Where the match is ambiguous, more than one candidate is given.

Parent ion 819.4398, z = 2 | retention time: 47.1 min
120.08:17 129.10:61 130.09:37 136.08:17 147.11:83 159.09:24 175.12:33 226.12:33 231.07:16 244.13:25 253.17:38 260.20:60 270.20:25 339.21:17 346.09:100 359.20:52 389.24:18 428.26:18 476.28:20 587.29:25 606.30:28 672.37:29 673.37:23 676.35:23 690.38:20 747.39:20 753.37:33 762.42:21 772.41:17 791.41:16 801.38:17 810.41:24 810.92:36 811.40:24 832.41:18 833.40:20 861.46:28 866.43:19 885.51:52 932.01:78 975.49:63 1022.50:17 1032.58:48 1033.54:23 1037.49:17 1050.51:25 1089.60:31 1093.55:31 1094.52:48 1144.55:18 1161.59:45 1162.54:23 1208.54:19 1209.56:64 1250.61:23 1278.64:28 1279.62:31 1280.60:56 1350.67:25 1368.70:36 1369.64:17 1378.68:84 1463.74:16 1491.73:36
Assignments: 147.11 (y1 +K), 260.20 (y2 +L), 389.24 (y3 +E), 606.30 (y5 +GC[+57.0215]), 753.37 (y6 +F), 270.20 (b2 +LR), 772.41 (b6), 885.51 (b7 +L), 1032.58 (b8 +F), 1089.60 (b9 +G), 1378.68 (b11 +C[+57.0215]E), 129.10 (y1-H2O), 130.09 (y1-NH3), 1350.67 (y11-H2O), 253.17 (b2-NH3), 810.92 (p-NH3²⁺), 120.08 (Imm-F), 136.08 (Imm-Y)
Likeliest peptide: LRPQNYLFGC[+57.0215]ELK (confidence 0.99)
Modifications: carbamidomethylation on C10; Precursor error: +15.6 ppm; Share of listed intensity explained: 34%; Bonds covered: 8 of 12; Protein match: Nucleophosmin (NPM1, P06748); Protein positions: 12-24; Taxon: Homo sapiens; Order taken from the database: L1-R2, P3-Y6

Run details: Sampled organism(s): Homo sapiens. Conditions of this sample: strain: HK-2; material: cells. Cleaved with trypsin. Fragment spectra were generated by HCD and measured on Q Exactive.